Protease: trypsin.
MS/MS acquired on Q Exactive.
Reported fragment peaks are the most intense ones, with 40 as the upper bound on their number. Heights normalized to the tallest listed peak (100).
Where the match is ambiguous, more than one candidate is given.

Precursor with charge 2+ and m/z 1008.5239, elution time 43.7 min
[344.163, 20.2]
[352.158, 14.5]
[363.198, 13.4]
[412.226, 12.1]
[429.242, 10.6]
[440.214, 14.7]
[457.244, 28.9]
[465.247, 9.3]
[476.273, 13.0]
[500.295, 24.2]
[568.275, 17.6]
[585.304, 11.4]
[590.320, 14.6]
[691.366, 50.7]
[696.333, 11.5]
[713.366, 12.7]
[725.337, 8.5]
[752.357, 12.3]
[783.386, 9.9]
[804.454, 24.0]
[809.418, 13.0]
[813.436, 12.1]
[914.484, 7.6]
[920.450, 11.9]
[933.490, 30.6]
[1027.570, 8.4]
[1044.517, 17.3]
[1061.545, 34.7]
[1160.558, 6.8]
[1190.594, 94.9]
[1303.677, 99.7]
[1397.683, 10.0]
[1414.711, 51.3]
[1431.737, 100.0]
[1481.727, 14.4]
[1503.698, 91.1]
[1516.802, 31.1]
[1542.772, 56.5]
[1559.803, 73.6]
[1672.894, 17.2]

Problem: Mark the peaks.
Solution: 476.27 y4, 590.32 y5 +N, 691.37 y6 +T, 804.45 y7 +I, 933.49 y8 +E, 1061.55 y9 +Q, 1190.59 y10 +E, 1303.68 y11 +L, 1431.74 y12 +Q, 1559.80 y13 +Q, 1672.89 y14 +L, 344.16 b4, 457.24 b5 +L, 585.30 b6 +Q, 713.37 b7 +Q, 1044.52 y9-NH3, 1414.71 y12-NH3, 1542.77 y13-NH3, 440.21 b5-NH3, 568.28 b6-NH3, 696.33 b7-NH3, 809.42 b8-NH3

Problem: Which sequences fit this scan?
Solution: ASANLQQLEQEITNLESK
Conf.: almost certain, 99%
Close rivals: none

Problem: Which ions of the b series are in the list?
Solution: b4, b5, b6 and b7.

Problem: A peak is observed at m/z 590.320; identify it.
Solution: The annotation at m/z 590.320 is y5, which stands for the last 5 residues (NLESK), charge 1+.